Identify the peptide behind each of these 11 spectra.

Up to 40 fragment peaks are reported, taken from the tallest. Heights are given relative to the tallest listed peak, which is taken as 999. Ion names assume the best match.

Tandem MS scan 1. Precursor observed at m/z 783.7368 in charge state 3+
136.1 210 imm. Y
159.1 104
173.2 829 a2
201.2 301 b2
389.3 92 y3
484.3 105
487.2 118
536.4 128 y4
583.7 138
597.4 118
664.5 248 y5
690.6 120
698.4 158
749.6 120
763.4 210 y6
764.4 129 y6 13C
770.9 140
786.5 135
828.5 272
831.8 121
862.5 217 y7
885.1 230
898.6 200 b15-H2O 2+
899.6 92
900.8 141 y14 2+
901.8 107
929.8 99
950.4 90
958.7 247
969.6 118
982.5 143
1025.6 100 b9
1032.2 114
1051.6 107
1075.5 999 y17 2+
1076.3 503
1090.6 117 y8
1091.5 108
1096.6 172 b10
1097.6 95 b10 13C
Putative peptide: SLSVYHPQLAYC[+125.0477]VVQFLEK
Conf.: 90%
Not ruled out: none

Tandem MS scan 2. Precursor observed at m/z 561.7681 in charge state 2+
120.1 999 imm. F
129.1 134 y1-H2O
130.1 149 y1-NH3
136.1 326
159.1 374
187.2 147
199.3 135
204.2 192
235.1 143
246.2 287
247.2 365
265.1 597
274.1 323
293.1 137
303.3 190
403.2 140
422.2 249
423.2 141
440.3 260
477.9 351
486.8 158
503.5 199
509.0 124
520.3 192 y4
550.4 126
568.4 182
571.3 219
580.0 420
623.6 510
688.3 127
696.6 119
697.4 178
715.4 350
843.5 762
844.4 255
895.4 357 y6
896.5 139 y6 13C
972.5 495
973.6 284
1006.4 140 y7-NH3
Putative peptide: VQFC[+125.0477]PFEK
Conf.: 90%
Not ruled out: none
Taxon: Homo sapiens

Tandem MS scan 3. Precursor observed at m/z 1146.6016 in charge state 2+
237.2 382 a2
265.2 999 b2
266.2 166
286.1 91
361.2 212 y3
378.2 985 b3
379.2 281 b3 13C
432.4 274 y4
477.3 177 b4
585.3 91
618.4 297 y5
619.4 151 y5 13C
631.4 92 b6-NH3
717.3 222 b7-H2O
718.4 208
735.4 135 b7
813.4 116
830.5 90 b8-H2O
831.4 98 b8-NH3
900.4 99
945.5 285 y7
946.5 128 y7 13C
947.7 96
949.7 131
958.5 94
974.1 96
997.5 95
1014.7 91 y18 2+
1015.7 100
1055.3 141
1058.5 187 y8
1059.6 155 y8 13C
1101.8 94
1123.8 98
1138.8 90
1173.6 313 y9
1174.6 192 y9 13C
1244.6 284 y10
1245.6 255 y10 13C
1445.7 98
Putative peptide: TYLVGNSLSLADLC[+125.0477]VWATLK
Conf.: 90%
Not ruled out: none
Taxon: Homo sapiens

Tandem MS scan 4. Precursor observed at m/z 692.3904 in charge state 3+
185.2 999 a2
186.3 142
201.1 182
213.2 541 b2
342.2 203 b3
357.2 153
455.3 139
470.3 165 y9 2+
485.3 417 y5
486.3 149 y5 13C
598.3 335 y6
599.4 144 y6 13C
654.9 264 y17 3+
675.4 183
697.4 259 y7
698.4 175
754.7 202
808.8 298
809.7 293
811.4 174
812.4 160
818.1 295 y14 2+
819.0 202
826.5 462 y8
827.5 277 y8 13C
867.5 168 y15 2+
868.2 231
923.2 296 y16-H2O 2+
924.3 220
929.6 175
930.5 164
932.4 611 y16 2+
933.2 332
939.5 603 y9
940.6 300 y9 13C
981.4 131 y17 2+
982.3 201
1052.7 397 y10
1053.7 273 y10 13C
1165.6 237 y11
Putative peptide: LVEVQC[+125.0477]LLLLEVLGGSHK
Conf.: 90%
Not ruled out: none
Taxon: Homo sapiens

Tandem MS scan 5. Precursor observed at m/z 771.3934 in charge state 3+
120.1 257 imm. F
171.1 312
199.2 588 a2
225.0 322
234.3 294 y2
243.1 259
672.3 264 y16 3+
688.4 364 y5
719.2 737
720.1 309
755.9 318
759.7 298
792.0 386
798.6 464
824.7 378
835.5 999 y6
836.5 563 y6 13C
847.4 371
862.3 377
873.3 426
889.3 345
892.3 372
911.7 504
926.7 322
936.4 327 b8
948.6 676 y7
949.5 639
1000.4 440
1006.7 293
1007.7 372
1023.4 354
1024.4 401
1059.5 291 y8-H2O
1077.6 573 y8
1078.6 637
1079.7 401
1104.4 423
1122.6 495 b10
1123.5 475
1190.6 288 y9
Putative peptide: ILAC[+125.0477]HGTDSVLELFC[+125.0477]ILSK
Conf.: 90%
Not ruled out: none
Taxon: Homo sapiens

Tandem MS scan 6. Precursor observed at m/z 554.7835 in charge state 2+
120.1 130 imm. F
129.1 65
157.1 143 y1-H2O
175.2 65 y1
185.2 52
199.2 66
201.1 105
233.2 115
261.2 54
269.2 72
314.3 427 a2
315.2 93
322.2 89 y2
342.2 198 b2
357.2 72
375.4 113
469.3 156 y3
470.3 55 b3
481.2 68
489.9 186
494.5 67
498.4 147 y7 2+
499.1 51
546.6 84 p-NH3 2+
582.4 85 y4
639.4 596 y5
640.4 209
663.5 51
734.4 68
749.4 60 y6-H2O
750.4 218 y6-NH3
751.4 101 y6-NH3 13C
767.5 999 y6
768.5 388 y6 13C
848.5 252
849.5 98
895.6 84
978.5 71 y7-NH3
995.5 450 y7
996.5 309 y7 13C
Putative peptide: LC[+125.0477]QGLFFR
Conf.: 90%
Not ruled out: none
Taxon: Homo sapiens

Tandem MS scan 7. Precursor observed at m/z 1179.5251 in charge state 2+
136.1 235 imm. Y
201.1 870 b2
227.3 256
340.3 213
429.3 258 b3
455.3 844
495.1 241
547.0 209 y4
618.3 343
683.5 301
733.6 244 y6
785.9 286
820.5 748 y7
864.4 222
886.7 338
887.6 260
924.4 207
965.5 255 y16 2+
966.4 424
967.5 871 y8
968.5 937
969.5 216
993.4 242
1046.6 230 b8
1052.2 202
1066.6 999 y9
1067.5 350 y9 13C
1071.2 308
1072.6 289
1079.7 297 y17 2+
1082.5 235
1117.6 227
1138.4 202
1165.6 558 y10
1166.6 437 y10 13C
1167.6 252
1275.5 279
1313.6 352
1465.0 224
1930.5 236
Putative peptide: EAC[+125.0477]PELDYFVVFSSVSC[+125.0477]GR
Conf.: 90%
Not ruled out: none
Taxon: Homo sapiens

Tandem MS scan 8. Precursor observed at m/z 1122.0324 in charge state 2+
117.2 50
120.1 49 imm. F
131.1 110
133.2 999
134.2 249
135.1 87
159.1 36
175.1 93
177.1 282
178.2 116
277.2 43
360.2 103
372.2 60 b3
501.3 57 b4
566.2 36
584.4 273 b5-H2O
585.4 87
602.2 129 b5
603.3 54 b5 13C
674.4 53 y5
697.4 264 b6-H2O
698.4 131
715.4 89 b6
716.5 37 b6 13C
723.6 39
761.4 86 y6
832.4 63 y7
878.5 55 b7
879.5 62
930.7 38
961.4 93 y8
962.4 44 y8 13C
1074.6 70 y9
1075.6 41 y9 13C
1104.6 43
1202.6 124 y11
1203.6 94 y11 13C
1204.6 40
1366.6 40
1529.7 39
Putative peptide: [-17.0265]-QIFETIYYGALEASC[+125.0477]DLAK
Conf.: 90%
Not ruled out: none
Taxon: Homo sapiens

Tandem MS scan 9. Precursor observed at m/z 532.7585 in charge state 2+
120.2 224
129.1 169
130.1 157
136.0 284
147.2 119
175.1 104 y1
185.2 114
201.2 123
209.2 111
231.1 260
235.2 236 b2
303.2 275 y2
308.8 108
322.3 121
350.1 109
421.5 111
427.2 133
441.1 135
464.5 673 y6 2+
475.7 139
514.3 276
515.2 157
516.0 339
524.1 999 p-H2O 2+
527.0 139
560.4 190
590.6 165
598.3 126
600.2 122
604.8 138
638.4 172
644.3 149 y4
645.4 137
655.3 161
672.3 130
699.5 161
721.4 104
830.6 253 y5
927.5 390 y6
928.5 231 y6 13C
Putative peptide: HPWIC[+125.0477]QR
Conf.: 90%
Not ruled out: none
Taxon: Homo sapiens

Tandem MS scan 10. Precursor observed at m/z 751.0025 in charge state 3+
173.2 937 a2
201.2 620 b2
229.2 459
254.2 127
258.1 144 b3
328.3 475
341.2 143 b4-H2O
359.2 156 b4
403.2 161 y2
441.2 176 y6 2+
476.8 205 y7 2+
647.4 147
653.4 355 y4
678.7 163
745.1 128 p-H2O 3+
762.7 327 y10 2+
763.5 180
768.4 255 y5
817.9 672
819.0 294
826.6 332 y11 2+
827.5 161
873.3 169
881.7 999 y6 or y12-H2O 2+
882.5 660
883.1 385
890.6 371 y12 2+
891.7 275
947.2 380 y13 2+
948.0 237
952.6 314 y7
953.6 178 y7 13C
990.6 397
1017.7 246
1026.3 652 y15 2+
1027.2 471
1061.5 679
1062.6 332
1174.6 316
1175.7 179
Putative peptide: SLGTIQQC[+125.0477]C[+125.0477]DAIDHLC[+125.0477]R
Conf.: 90%
Not ruled out: none
Taxon: Homo sapiens

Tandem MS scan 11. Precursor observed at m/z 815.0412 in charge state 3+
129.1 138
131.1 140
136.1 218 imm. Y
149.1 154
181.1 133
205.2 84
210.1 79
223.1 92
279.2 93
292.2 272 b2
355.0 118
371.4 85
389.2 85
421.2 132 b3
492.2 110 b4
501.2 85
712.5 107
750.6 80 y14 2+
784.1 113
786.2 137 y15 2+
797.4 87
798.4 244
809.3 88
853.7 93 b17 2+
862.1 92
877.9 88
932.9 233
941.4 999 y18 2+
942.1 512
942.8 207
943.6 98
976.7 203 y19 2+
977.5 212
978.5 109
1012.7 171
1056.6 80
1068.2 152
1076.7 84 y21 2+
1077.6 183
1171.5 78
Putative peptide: YQEAAPNVANNTGPHAASC[+125.0477]FGAK
Conf.: 90%
Not ruled out: none
Taxon: Homo sapiens

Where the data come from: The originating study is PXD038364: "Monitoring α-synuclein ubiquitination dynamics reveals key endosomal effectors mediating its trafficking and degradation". The sample was obtained from Homo sapiens. Anti-alpha-synuclein immunoprecipitation, on-bead reduction, iodoacetamide alkylation, SMART Digest trypsin at 70°C; nanoLC on 50 cm EasySpray column, 60 min gradient; Orbitrap Fusion Lumos or Q Exactive, HCD with ion trap MS2, label-free MaxQuant quantification. For digestion, trypsin was used. Fragment masses are of low resolution, good to about 0.5 m/z.